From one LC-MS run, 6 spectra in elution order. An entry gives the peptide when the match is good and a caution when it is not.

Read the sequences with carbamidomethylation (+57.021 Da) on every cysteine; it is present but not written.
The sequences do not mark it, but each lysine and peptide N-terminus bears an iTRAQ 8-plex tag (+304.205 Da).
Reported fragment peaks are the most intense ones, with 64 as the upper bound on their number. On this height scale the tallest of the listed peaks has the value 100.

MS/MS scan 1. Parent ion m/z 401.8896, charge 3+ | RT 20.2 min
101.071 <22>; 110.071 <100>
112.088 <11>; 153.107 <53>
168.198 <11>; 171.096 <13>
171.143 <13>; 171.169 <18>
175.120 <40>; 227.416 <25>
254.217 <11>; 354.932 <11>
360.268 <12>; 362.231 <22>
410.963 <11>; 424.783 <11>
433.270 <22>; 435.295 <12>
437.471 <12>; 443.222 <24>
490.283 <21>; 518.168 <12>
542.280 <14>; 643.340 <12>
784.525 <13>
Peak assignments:
175.120: y1
443.222: y3
542.280: y4
643.340: y5
362.231: b1
433.270: b2
490.283: b3
110.071: immonium H
112.088: immonium R-NH3
Best match: GAGATVHMR
Reliability: fairly confident, 95%
Formula: C43[13C]7H86N17[15N]O14S
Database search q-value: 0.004

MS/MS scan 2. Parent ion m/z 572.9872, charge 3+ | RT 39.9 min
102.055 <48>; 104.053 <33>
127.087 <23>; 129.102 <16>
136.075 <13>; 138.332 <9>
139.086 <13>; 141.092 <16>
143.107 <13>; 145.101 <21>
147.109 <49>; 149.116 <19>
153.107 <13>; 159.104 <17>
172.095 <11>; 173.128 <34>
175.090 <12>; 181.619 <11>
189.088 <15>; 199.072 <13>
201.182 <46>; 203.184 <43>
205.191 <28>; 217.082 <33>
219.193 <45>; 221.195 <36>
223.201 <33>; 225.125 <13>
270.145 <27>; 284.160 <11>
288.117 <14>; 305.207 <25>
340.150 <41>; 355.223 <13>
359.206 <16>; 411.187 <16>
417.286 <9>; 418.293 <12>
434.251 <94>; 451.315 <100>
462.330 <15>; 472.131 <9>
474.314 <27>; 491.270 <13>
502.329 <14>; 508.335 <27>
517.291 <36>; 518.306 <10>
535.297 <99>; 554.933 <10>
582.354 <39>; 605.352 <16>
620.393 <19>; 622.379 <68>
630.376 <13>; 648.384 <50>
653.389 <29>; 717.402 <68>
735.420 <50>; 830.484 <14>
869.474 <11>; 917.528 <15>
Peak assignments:
451.315: y1
582.354: y2
653.389: y3
869.474: y5
434.251: b1
535.297: b2
648.384: b3
735.420: b4
517.291: b2-H2O
630.376: b3-H2O
717.402: b4-H2O
830.484: b5-H2O
917.528: b6-H2O
620.393: a3
288.117: internal-SEA
102.055: immonium E
104.053: immonium M
Best match: ETISLSEAMK
Reliability: fairly confident, 90%
Formula: C60[13C]14H129N17[15N]2O24S
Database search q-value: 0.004

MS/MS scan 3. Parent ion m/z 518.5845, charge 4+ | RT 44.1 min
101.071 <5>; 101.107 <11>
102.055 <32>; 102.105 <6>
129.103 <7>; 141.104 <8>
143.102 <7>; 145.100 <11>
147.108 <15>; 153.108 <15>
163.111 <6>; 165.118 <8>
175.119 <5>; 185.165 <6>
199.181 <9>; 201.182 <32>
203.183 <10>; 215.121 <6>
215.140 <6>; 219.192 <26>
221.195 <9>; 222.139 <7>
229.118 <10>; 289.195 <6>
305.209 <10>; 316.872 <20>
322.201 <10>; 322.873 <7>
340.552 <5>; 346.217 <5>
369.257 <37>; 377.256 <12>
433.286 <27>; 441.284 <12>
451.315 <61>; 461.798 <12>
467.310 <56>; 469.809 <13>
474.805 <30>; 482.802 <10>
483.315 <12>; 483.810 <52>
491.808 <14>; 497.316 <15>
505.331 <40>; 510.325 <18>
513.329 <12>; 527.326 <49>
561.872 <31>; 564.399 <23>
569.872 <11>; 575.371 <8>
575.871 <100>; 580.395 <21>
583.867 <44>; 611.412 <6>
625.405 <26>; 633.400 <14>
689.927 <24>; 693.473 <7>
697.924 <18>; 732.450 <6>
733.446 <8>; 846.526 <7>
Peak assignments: no ion series assigned
Best match: not identified

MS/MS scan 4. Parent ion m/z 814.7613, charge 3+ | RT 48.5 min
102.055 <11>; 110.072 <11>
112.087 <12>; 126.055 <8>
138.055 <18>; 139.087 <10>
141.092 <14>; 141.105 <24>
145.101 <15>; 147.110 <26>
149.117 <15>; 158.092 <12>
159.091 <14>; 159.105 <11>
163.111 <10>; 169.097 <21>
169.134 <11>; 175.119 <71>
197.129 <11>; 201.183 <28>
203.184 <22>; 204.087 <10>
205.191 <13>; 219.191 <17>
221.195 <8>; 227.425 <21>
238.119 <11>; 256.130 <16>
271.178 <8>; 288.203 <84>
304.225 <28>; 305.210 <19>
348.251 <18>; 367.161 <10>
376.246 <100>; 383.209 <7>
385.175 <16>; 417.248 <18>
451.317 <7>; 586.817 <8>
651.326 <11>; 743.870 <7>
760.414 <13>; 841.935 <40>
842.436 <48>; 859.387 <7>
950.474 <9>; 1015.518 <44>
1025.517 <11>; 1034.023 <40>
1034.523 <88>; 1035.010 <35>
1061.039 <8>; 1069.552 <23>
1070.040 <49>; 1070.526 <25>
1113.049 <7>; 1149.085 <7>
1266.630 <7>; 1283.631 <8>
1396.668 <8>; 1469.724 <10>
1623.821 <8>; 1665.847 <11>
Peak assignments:
175.119: y1
288.203: y2
417.248: y3
1015.518: y8
743.870: y11++
841.935: y13++
1034.023: y17++
376.246: b1
760.414: b5
158.092: y1-NH3
271.178: y2-NH3
1283.631: y10-NH3
1469.724: y11-NH3
1665.847: y13-NH3
348.251: a1
238.119: internal-PAS-H2O
256.130: internal-PAS
383.209: internal-PVW
102.055: immonium E
112.087: immonium R-NH3
159.091: immonium W
305.210: tag ion
842.436: y13++ M+1
1034.523: y17++ M+1
Best match: APASEPVWERPWSVEEIR
Reliability: fairly confident, 90%
Formula: C104[13C]7H168N29[15N]O32
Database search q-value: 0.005

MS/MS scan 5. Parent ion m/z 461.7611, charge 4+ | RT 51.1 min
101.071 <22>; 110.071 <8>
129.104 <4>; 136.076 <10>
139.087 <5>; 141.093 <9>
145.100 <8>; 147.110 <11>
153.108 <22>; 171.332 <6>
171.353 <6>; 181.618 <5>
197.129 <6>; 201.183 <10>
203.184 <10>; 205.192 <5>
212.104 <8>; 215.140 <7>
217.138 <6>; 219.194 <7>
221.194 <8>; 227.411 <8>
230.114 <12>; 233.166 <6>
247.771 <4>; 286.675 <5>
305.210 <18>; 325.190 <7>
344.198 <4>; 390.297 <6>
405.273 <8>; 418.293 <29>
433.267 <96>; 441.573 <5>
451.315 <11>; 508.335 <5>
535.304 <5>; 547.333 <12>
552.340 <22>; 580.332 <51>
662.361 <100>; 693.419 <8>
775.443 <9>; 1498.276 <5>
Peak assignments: no ion series assigned
Best match: unidentified

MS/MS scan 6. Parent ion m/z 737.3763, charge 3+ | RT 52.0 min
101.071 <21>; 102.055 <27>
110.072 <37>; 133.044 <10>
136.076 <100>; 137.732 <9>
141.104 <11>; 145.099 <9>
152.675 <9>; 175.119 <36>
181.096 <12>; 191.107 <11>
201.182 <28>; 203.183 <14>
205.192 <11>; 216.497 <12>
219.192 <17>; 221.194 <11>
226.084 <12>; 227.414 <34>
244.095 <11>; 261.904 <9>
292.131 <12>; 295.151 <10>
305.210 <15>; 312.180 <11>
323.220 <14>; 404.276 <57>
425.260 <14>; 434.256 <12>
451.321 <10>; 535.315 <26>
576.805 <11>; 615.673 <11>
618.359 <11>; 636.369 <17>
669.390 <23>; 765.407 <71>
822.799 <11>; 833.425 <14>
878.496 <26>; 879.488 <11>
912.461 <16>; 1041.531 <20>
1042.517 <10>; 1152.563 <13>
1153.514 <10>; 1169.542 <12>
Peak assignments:
175.119: y1
312.180: y2
425.260: y3
669.390: y5
912.461: y7
1041.531: y8
404.276: b1
535.315: b2
636.369: b3
765.407: b4
878.496: b5
295.151: y2-NH3
1152.563: y9-NH3
618.359: b3-H2O
226.084: internal-EN-H2O
244.095: internal-EN
292.131: internal-YQ
101.071: immonium Q
102.055: immonium E
110.072: immonium H
136.076: immonium Y
305.210: tag ion
Best match: VMTELYQENEMILHR
Reliability: confident, 99%
Formula: C89[13C]7H156N25[15N]O29S2
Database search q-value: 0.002

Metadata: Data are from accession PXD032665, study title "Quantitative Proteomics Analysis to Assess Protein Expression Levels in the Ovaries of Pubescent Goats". Sample species: Capra hircus. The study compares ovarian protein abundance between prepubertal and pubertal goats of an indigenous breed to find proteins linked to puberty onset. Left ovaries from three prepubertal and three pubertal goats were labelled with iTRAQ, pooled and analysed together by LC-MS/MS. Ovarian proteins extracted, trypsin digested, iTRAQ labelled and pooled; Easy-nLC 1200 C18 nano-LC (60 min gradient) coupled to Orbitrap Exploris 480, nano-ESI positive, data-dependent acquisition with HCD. Recorded for this sample: strain: Anhui white goat; material: ovary; itraq mix: prepubertal and pubertal ovaries. The protease used was trypsin.